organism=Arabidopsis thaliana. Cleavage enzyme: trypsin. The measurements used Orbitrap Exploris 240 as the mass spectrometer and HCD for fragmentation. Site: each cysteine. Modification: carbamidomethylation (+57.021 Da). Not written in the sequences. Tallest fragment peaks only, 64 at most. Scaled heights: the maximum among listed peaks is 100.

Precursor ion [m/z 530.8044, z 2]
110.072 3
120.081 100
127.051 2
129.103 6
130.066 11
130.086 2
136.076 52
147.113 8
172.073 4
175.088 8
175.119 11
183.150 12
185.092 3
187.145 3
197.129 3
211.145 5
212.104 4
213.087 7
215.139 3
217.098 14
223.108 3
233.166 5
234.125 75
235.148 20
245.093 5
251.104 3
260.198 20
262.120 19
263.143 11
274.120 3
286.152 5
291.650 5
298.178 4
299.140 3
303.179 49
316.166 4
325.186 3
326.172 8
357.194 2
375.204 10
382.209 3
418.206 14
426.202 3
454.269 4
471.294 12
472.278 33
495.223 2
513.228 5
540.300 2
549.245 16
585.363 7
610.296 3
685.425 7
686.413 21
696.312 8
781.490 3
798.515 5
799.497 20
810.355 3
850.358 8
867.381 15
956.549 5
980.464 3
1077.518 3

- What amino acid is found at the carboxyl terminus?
  Lysine, i.e. K.

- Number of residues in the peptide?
  9 residues.

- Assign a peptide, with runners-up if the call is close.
  NFLTLPN(deam)IK, confident, 98%

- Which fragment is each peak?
  * 147.113 = y1 +K
* 260.198 = y2 +I
* 472.278 = y4 +PN(deam)
* 585.363 = y5 +L
* 686.413 = y6 +T
* 799.497 = y7 +L
* 262.120 = b2 +NF
* 375.204 = b3 +L
* 129.103 = y1-H2O
* 130.086 = y1-NH3
* 454.269 = y4-H2O
* 781.490 = y7-H2O
* 245.093 = b2-NH3
* 357.194 = b3-H2O
* 234.125 = a2
* 183.150 = internal LP-CO
* 185.092 = internal PN(deam)-CO
* 187.145 = internal LT-CO
* 197.129 = internal LT-H2O
* 211.145 = internal LP
* 213.087 = internal PN(deam)
* 215.139 = internal LT
* 326.172 = internal LPN(deam)
* 120.081 = Imm-F

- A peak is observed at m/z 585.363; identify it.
  Identity of m/z 585.363: y5 - the last 5 residues (LPNIK), charge 1+.